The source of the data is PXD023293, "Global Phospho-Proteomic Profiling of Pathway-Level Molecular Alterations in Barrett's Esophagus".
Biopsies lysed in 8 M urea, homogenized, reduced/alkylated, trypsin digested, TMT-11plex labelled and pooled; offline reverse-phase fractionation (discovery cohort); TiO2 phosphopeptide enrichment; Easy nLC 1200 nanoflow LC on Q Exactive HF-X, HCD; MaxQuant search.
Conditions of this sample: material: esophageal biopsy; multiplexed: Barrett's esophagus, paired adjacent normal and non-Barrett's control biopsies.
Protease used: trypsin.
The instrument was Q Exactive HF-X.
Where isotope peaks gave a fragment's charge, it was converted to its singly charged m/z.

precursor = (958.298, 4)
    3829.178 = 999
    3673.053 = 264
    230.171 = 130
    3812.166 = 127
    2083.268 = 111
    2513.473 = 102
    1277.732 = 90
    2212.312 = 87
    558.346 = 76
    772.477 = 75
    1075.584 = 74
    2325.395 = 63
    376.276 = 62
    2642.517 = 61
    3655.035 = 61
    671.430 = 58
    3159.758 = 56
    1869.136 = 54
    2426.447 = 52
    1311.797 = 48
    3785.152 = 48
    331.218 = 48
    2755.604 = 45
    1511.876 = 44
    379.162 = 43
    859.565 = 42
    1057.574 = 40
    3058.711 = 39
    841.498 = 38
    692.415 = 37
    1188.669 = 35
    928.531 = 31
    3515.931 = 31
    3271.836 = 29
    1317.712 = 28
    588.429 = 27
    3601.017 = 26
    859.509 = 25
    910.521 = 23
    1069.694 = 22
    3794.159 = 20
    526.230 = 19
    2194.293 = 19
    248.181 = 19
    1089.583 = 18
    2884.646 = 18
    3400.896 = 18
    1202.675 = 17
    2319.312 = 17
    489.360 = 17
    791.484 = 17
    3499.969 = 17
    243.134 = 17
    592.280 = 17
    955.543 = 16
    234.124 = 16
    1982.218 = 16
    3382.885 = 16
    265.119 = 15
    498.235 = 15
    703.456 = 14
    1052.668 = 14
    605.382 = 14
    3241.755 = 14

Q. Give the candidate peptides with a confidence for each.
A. [+229.1629]-TVQLTSSELESTLETLK[+229.1629]AENQPIRDVLK[+229.1629], probability 99%

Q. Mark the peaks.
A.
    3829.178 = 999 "?"
    3673.053 = 264 "?"
    230.171 = 130 "tag ion"
    3812.166 = 127 "?"
    2083.268 = 111 "y_14"
    2513.473 = 102 "y_18"
    1277.732 = 90 "?"
    2212.312 = 87 "y_15"
    558.346 = 76 "b_3"
    772.477 = 75 "b_5"
    1075.584 = 74 "b_8"
    2325.395 = 63 "y_16"
    376.276 = 62 "y_1"
    2642.517 = 61 "y_19"
    3655.035 = 61 "?"
    671.430 = 58 "b_4"
    3159.758 = 56 "y_24"
    1869.136 = 54 "y_12"
    2426.447 = 52 "y_17"
    1311.797 = 48 "y_9"
    3785.152 = 48 "?"
    331.218 = 48 "b_1"
    2755.604 = 45 "y_20"
    1511.876 = 44 "y_11"
    379.162 = 43 "?"
    859.565 = 42 "y_5"
    1057.574 = 40 "b_8-H2O"
    3058.711 = 39 "y_23"
    841.498 = 38 "b_6-H2O"
    692.415 = 37 "?"
    1188.669 = 35 "b_9"
    928.531 = 31 "b_7-H2O"
    3515.931 = 31 "?"
    3271.836 = 29 "?"
    1317.712 = 28 "b_10"
    588.429 = 27 "y_3"
    3601.017 = 26 "?"
    859.509 = 25 "b_6"
    910.521 = 23 "?"
    1069.694 = 22 "y_7"
    3794.159 = 20 "?"
    526.230 = 19 "?"
    2194.293 = 19 "y_15-H2O"
    248.181 = 19 "?"
    1089.583 = 18 "?"
    2884.646 = 18 "y_21"
    3400.896 = 18 "y_26"
    1202.675 = 17 "?"
    2319.312 = 17 "b_17"
    489.360 = 17 "y_2"
    791.484 = 17 "?"
    3499.969 = 17 "y_27"
    243.134 = 17 "EL internal"
    592.280 = 17 "?"
    955.543 = 16 "?"
    234.124 = 16 "?"
    1982.218 = 16 "y_13"
    3382.885 = 16 "y_26-H2O"
    265.119 = 15 "?"
    498.235 = 15 "?"
    703.456 = 14 "y_4"
    1052.668 = 14 "y_7-NH3"
    605.382 = 14 "?"
    3241.755 = 14 "?"

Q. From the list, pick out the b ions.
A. b1, b3, b4, b5, b6, b8, b9, b10 and b17.

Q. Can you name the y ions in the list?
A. y1, y2, y3, y4, y5, y7, y9, y11, y12, y13, y14, y15, y16, y17, y18, y19, y20, y21, y23, y24, y26 and y27.